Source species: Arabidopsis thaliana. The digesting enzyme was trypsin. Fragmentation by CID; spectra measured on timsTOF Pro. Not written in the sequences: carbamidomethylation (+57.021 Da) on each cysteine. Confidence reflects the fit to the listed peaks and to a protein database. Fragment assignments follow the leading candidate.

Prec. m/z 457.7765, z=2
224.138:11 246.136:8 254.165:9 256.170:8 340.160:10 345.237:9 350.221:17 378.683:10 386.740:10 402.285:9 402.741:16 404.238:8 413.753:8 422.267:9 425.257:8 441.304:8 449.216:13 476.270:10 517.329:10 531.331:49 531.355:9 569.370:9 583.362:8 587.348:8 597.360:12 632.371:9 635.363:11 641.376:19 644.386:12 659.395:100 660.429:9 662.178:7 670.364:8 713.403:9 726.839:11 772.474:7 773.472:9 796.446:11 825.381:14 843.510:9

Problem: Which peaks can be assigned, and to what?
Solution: 256.170 b(3), 386.740 y(6)²⁺, 402.285 y(3), 531.331 y(4), 641.376 y(5)-H2O, 659.395 y(5), 772.474 y(6), 843.510 y(7)

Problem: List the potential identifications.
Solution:
* AAIQEVKR, probability 99%